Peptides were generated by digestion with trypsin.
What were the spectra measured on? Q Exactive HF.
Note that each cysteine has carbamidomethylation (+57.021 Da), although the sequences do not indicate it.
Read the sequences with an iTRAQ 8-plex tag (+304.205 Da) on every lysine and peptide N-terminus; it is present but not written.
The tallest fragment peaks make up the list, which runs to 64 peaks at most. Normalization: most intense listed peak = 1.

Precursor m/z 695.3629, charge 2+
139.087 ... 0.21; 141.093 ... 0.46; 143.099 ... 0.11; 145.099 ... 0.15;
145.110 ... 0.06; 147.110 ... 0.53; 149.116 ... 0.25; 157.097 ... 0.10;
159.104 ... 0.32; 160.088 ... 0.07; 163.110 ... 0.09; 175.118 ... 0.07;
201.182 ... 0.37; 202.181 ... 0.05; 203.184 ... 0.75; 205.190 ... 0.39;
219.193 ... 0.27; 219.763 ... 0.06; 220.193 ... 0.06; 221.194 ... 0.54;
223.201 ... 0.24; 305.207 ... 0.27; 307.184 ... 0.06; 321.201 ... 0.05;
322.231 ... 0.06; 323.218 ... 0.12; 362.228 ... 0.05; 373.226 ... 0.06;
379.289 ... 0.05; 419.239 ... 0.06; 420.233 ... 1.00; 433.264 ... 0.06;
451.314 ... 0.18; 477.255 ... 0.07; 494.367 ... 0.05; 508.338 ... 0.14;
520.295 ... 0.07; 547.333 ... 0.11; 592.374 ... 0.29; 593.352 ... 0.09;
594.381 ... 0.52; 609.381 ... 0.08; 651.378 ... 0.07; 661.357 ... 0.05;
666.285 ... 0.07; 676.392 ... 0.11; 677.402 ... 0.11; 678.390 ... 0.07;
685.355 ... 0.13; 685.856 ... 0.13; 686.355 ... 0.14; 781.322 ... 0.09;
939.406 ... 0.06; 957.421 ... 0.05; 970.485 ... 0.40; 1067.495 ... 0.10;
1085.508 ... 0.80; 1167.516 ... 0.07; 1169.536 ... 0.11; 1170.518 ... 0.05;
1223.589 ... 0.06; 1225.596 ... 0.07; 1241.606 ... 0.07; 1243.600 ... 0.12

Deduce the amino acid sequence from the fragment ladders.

Precursor: m/z 695.3629; charge: 2+; neutral mass: 1388.711 Da.

Start at 19.018 (water plus a proton) and follow the y series from the C-terminus:
y1 451.314: +432.296 = K(+304.21)
y2 508.338: +57.024 = G
y3 609.381: +101.043 = T
y? 970.485: +361.104 = a stretch that the mass alone does not identify
MH+ minus the last y ion: 419.23 = D with the terminal +304.21

b series (read from the N-terminus; start 1.007, a proton):
b1 420.233: +419.226 = D with the terminal +304.21
b2 477.255: +57.022 = G
b? 939.406: +462.151 = a stretch that the mass alone does not identify
The whole peptide (MH+ - H2O) lies 432.30 above the last b ion, matching K(+304.21)

Joining the ladders at b 477.255 and y 609.381: 304.09 = a stretch that the mass alone does not identify

From these steps alone: DG{304.09}TGK.

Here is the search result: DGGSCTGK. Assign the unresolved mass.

GSC(+57.02) accounts for the 304.09 gap (calc. 304.084).
Whole peptide: calculated 1388.718 Da, measured 1388.711.

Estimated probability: 98%
Peak labels: y_1 at 451.31; y_2 at 508.34; y_3 at 609.38; y_7 at 970.49; b_1 at 420.23; b_2 at 477.26; b_7 at 939.41; parent-18^2+ at 686.36; whole tag at 305.21